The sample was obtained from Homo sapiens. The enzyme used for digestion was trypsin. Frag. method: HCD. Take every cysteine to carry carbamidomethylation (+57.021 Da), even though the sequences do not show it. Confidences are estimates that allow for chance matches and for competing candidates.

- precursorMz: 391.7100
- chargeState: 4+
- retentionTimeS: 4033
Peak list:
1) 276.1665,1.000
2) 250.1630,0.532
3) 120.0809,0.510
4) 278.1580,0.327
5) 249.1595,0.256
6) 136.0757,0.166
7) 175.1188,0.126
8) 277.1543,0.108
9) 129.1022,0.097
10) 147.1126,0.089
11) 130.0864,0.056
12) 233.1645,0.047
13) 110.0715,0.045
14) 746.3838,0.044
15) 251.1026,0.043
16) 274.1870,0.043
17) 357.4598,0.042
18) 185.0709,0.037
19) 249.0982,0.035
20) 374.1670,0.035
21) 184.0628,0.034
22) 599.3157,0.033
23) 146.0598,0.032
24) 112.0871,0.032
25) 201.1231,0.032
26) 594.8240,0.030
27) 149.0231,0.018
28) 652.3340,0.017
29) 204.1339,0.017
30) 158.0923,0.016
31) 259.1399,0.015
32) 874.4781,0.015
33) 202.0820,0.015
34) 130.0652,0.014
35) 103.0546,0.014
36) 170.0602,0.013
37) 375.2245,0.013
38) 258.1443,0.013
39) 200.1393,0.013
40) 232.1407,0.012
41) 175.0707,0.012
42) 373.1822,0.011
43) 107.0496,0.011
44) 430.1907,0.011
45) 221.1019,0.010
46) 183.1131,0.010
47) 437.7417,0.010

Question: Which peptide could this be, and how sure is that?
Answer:
  FLDSNIKFSHVEK - 99%

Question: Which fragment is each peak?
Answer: y1 = 147.1126, y3 = 375.2245, y5 = 599.3157, y6 = 746.3838, y7 = 874.4781, y7++ = 437.7417, y10++ = 594.8240, y11++ = 652.3340, y1-H2O = 129.1022, y1-NH3 = 130.0864, y2-H2O = 258.1443, a2 = 233.1645, int(LDSN) = 430.1907, H immonium = 110.0715, F immonium = 120.0809

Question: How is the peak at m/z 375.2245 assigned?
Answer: m/z 375.2245 is assigned as y3, that is, the last 3 residues (VEK), charge 1+.

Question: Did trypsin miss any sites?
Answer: It contains 1, located after K7.

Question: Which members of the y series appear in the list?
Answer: y1, y3, y5, y6, y7, y10 and y11.